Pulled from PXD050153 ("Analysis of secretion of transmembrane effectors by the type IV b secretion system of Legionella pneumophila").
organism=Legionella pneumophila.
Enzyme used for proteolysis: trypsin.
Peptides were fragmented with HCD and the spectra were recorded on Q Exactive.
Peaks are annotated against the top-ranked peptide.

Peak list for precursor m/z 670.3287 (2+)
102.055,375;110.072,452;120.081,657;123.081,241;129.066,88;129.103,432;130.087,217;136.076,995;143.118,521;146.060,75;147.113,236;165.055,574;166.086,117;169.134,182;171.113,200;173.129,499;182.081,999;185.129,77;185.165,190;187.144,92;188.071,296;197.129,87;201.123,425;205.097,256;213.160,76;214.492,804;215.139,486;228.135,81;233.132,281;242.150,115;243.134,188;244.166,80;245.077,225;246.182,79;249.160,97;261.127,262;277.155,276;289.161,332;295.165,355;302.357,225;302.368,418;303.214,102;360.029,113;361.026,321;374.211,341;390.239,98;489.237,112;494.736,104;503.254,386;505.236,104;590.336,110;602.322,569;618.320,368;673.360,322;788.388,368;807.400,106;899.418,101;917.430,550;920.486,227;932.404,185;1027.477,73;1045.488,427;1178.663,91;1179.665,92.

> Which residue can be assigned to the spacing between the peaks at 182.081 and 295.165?
Gap 113.084: leucine or isoleucine (L/I), residue mass 113.084.

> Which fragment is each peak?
{"y1": 182.081, "y2": 295.165, "b2": 261.127, "b3": 374.211, "b4": 503.254, "b5": 602.322, "b6": 673.360, "b7": 788.388, "b8": 917.430, "b10": 1045.488, "y2-H2O": 277.155, "b2-CH4SO": 197.129, "b8-H2O": 899.418, "b10-H2O": 1027.477, "a2": 233.132, "internal AGI": 242.150, "E immonium": 102.055, "Y immonium": 136.076}

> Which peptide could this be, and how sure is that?
M[Oxidation]IIEVADEAGIY (99%)

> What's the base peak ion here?
m/z 182.081, ion y1, the last residue (Y), charge 1+.

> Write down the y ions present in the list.
y1 and y2.